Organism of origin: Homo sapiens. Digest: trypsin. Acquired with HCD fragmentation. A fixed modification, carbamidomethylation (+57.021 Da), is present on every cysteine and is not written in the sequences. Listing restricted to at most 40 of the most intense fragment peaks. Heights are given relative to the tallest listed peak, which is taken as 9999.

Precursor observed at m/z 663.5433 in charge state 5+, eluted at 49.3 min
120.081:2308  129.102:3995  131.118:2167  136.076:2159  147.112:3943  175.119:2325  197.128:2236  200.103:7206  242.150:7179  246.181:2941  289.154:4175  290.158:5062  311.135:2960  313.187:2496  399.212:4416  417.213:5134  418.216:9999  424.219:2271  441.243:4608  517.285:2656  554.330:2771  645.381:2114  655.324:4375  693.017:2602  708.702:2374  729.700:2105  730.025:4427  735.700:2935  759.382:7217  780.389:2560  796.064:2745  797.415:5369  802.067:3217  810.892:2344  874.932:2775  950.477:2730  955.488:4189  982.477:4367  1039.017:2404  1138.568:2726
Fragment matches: 147.11 y1+, 955.49 y7+, 810.89 y13++, 874.93 y14++, 982.48 y16++, 655.32 y16+++, 1039.02 y17++, 693.02 y17+++, 735.70 y18+++, 1138.57 y19++, 759.38 y19+++, 802.07 y20+++, 242.15 b2+, 313.19 b3+, 441.24 b4+, 554.33 b5+, 797.42 b7+, 129.10 y1-H2O+, 950.48 y16-CH4SO++, 424.22 b4-NH3+, 780.39 b7-NH3+, 200.10 int. QA, 136.08 imm(Y)
Likeliest peptide: LQAQLNELQAQLSQKEQAAEHYKLQM(ox)EK
Probability: 0.99
Alternatives: nothing close
Formula: C142H233N41O48S; Precursor mass error: +0.9 ppm; Share of listed intensity explained: 59%; Cleavages seen: 14 of 27; Source protein: Nuclear mitotic apparatus protein 1 (NUMA1, Q14980); Precursor neutral mass: 3312.680 Da; Stretches of unproven order: L1-Q2, N6-E7, S13-Q14, E16-H21, Y22-E27